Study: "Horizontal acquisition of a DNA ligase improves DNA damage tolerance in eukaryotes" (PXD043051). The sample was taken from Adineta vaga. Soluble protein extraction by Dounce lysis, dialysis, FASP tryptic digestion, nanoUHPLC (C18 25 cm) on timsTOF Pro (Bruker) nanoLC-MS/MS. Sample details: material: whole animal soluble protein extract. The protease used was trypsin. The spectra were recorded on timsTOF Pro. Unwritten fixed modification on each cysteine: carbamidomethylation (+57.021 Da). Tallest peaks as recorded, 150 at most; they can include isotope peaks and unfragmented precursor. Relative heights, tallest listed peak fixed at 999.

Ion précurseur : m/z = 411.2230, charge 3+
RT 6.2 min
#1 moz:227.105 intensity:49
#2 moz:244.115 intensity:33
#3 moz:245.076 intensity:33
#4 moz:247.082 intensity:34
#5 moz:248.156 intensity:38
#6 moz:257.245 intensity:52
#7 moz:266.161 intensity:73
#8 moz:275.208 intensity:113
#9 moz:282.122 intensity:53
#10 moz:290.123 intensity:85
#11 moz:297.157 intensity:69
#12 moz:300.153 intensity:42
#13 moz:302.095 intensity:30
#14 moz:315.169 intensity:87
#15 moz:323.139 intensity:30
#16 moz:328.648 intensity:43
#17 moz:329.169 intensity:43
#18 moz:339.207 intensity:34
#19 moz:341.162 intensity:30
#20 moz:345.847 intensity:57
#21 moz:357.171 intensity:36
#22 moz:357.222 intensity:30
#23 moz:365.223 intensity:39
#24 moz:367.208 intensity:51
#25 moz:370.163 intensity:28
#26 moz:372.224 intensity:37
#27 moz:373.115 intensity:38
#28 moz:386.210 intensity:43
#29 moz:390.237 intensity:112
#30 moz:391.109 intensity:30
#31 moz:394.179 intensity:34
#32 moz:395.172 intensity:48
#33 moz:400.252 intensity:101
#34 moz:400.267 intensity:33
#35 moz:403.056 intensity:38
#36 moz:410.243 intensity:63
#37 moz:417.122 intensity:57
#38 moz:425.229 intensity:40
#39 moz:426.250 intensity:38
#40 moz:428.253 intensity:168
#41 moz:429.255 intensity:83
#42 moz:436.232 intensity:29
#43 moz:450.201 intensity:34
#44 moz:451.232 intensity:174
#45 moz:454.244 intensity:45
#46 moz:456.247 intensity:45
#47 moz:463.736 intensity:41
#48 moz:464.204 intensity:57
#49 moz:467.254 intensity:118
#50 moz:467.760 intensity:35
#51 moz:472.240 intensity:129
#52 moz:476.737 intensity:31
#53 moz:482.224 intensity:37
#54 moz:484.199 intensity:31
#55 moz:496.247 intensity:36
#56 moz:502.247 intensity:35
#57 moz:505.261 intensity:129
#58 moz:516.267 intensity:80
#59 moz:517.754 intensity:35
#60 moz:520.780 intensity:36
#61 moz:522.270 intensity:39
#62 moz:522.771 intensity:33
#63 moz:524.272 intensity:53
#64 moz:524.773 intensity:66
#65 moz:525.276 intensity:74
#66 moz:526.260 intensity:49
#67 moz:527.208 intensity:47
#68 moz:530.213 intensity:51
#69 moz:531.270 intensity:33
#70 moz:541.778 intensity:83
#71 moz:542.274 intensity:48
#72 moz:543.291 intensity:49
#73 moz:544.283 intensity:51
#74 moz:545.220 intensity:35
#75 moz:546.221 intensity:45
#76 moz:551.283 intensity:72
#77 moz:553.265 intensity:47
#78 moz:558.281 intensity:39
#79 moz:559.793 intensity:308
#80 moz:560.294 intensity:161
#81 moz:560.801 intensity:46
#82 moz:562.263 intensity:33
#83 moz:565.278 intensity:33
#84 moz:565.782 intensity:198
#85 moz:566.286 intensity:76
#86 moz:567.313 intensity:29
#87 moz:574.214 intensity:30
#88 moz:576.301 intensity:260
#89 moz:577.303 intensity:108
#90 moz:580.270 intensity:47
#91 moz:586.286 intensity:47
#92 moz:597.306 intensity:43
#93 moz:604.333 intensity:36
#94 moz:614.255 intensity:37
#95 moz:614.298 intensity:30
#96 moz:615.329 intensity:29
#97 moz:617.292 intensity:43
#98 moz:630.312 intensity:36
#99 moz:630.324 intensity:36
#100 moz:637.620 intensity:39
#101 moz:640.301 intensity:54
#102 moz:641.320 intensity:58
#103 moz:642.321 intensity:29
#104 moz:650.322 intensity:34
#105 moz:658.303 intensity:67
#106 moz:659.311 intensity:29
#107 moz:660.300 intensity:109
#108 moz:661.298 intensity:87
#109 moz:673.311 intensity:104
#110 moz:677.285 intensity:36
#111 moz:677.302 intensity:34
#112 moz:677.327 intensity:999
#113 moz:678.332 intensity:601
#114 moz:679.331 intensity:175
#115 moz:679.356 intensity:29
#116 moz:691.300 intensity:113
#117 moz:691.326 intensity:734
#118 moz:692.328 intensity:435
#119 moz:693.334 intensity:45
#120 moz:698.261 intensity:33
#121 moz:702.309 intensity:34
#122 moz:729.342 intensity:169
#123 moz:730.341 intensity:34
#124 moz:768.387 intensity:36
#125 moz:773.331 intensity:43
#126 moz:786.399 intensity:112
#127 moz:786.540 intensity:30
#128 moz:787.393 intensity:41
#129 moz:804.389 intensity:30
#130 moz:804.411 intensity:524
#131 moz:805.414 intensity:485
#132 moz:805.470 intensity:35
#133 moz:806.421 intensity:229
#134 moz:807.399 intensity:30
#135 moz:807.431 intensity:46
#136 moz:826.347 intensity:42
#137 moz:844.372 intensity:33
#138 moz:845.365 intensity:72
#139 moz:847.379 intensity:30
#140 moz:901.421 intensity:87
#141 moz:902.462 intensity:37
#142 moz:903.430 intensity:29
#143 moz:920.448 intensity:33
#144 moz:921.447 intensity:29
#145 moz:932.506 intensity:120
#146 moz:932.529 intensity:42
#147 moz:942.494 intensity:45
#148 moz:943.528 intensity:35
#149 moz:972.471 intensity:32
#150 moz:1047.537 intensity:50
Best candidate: LADKIDADDKK 0.99
Mods: none | Monoisotopic mass: 1230.6456 Da | Mass error: +1.3 ppm | Share of listed intensity explained: 41% | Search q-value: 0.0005 | Residues the ladder does not order: none
Ion assignments:
mz,ion
275.208,y2
390.237,y3
505.261,y4
576.301,y5
691.326,y6
804.411,y7
932.506,y8
1047.537,y9
524.272,y9^2
559.793,y10^2
300.153,b3
428.253,b4
372.224,y3-18
558.281,y5-18
673.311,y6-18
786.399,y7-18
787.393,y7-17
551.283,y10-17^2
315.169,internal ADK
472.240,internal DKID
429.255,b4 M+1
524.773,y9^2 M+1
525.276,y9^2 M+2
560.294,y10^2 M+1
560.801,y10^2 M+2
577.303,y5 M+1
692.328,y6 M+1
693.334,y6 M+2
805.414,y7 M+1
806.421,y7 M+2
807.431,y7 M+3